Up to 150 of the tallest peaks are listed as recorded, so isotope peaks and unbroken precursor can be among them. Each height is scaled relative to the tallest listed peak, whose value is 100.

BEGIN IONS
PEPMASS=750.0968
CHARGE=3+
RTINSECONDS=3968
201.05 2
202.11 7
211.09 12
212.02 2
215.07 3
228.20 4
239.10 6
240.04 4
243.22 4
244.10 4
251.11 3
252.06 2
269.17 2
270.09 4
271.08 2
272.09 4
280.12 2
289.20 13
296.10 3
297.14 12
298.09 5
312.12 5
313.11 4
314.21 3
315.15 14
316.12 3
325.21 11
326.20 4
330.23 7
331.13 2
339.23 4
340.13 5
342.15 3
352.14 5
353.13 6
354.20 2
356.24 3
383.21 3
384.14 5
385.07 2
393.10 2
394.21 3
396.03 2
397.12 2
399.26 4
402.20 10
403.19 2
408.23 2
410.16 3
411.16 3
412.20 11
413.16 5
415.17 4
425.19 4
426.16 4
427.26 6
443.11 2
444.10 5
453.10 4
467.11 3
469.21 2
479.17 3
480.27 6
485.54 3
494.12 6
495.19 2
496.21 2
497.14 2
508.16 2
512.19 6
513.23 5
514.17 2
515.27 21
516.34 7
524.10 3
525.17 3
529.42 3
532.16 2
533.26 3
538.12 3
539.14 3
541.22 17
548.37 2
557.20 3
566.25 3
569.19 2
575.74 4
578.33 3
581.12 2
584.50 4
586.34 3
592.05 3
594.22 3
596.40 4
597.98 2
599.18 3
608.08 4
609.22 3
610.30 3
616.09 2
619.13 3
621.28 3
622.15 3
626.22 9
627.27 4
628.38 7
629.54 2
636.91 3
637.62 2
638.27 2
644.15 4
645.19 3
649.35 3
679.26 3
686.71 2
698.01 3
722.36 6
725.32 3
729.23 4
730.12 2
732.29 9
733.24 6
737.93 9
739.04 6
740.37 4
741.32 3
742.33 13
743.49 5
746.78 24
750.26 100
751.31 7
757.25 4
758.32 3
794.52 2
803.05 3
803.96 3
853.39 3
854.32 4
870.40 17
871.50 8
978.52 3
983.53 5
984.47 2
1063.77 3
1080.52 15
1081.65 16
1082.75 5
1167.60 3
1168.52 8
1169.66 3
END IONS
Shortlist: {"NSIESLLPLNSPIQNILINR": 0.99}
Modifications: none | Calculated monoisotopic mass: 2247.2587 Da | Precursor mass error: +4.4 ppm | Cleavages seen: 15 of 19 | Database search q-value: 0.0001 | Species: Bacillus subtilis | Observed mass: 2247.269 Da | Order taken from the database: N1-S2, S5-L6, L9-N10, N19-R20
What each peak is:
y13^2+ 746.78
y4 515.27
y7 870.40
b10^2+ 541.22
b10 1081.65
y9 1080.52
b3 315.15
y6 742.33
y2 289.20
b3-H2O 297.14
y3 402.20
y13-NH3^2+ or y13-H2O^2+ 737.93
b6-H2O 626.22
y7 isotope 871.50
b11 1168.52
b2 202.11
y4 isotope 516.34
y5 628.38
b4 444.10
y6 isotope 743.49
b10 isotope 1082.75
y8 983.53
b7 757.25
y10^2+ 584.50
b6 644.15
b8 854.32
b11 isotope 1169.66
y12^2+ 698.01
y14^2+ 803.05
b7 isotope 758.32
y10 1167.60
y3 isotope 403.19
y5 isotope 629.54
y8 isotope 984.47

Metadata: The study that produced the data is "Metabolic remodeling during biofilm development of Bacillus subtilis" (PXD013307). In terms of species, the sample is from Bacillus subtilis subsp. subtilis NCIB 3610 = ATCC 6051 = DSM 10. Digest: trypsin. Fragmentation was done with HCD. Expect fragment mass errors of up to 0.5 m/z.